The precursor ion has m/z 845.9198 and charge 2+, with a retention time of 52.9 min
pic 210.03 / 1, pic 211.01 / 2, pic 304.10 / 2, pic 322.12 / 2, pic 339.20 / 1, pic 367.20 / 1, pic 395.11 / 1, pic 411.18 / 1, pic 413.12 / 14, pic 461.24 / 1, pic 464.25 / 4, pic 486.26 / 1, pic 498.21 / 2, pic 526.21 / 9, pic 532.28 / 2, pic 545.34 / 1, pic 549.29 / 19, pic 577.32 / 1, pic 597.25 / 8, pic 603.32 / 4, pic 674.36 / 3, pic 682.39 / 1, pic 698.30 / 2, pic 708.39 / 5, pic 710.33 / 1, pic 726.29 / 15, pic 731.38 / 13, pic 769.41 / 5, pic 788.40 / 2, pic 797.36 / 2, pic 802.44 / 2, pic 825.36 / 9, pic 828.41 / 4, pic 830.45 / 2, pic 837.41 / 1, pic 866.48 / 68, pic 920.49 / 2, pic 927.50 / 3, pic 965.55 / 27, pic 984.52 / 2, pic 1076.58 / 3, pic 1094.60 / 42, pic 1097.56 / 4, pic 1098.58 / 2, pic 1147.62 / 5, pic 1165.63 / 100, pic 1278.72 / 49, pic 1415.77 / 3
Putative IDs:
1. DC[+57.0215]HLAQ[+0.9840]VPSHTVVAR (99%)
Mods: carbamidomethylation on C2 and deamidation on Q6
Molecular formula: C71H115N23O23S
Theoretical neutral mass: 1689.8257 Da
Cleavages seen: 9 of 14
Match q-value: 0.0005
Protein: Serotransferrin (TF, P02787)
Position in protein: 259-273
Protein's organism: Homo sapiens
Observed mass: 1689.825 Da
Order not shown by the fragments: P8-S9, T11-R15
Fragment assignments: [(395.11, "b3-H2O"), (411.18, "internal C[+57.0215]HL"), (413.12, "b3"), (498.21, "a4"), (526.21, "b4"), (545.34, "y5"), (597.25, "b5"), (682.39, "y6"), (698.30, "a6"), (708.39, "y13 2+"), (726.29, "b6"), (788.40, "y14 2+"), (797.36, "a7"), (825.36, "b7"), (837.41, "precursor-NH3 2+"), (866.48, "y8"), (965.55, "y9"), (1076.58, "y10-H2O"), (1094.60, "y10"), (1147.62, "y11-H2O"), (1165.63, "y11"), (1278.72, "y12"), (1415.77, "y13")]

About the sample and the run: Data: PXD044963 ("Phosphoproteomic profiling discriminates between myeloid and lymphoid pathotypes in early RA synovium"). Sample from Homo sapiens. Digestion of the proteins employed trypsin. For these measurements the instrument was Q Exactive.